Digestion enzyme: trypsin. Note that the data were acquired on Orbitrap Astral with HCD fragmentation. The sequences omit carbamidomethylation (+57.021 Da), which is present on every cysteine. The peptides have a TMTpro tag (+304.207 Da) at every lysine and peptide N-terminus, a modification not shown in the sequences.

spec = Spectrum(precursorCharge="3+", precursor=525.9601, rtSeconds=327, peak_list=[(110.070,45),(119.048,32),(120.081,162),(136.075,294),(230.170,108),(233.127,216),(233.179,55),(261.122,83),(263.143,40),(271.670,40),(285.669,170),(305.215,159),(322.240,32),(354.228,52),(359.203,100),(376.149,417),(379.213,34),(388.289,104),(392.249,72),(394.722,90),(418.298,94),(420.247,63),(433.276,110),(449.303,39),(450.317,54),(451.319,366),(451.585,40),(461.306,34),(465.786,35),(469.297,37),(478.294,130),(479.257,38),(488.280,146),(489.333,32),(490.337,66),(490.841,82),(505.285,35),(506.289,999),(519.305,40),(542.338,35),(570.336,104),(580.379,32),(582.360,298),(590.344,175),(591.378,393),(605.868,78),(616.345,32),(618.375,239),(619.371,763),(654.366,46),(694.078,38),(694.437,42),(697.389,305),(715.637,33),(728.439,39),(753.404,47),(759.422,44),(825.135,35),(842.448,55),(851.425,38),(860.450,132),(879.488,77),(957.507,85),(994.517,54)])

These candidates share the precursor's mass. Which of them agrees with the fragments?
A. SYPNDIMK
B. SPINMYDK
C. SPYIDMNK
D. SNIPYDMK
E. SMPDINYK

D
The matched b and y ions number 4 for A, 3 for B, 2 for C, 11 for D and 3 for E.

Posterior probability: 0.99
Labelled peaks:
Imm-Y 136.075
internal PY-CO 233.127
internal PY 261.122
cleaved tag 305.215
internal PYD 376.149
b1 392.249
y1 451.319
a2 478.294
y5^2 479.257
b2-H2O 488.280
b2 506.289
y2 582.360
a3 591.378
b3 619.371
y3 697.389
y4-H2O 842.448
y4 860.450
b5 879.488
y5 957.507
b6 994.517